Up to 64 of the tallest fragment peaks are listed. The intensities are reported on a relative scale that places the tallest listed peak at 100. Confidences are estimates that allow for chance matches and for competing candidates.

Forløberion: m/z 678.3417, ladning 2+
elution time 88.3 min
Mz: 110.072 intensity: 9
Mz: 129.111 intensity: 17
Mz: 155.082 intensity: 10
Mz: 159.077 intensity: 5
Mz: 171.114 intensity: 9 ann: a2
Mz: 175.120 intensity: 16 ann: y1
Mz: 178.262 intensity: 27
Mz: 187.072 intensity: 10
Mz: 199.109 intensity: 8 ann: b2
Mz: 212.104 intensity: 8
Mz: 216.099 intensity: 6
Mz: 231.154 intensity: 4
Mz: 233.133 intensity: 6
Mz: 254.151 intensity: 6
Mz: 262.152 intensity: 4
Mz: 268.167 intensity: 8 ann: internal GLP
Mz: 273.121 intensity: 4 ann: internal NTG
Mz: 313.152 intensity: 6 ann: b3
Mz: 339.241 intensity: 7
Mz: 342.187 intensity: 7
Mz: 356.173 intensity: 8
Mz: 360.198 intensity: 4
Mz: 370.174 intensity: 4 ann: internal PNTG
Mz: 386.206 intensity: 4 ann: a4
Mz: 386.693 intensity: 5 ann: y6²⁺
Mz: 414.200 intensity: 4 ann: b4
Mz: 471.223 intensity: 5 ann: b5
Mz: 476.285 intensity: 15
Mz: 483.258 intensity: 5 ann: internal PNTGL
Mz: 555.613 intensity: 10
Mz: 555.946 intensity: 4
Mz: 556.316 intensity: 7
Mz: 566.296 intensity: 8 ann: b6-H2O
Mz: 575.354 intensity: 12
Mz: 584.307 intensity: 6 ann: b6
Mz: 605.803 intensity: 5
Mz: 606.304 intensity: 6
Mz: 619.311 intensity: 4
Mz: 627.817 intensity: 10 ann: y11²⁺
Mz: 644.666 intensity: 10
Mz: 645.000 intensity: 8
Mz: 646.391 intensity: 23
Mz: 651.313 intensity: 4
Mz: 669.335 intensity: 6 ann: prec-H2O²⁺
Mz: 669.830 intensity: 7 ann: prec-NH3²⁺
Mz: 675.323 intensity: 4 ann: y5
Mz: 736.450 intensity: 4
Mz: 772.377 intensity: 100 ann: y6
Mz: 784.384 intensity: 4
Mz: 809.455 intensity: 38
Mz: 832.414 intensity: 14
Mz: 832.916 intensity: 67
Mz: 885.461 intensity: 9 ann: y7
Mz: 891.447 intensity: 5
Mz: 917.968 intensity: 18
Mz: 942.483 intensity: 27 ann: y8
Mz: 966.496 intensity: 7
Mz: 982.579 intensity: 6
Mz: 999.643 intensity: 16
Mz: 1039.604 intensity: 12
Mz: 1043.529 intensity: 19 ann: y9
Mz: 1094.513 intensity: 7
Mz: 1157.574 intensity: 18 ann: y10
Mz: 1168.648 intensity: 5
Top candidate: TPNTGLPGWQER 0.99
Formula: C59H90N18O19; Theoretical neutral mass: 1354.6630 Da; Precursor error: +4.3 ppm; Matched intensity: 39%; Bonds covered: 8 of 11; From protein: Probable potassium transport system protein Kup 2 (kup2, Q2K711); Species: Rhizobium etli; Neutral mass: 1354.669 Da; Stretches of unproven order: G8-E11

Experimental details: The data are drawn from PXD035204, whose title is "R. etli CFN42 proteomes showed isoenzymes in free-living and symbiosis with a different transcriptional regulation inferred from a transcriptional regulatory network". Sample organism: Rhizobium etli CFN 42. Sample details: strain: CFN42; material: bacteroids from root nodules; setting: symbiosis with Phaseolus vulgaris; time: 18 days post-inoculation. Proteins were cut into peptides with trypsin. MS instrument: LTQ | fragmentation: HCD.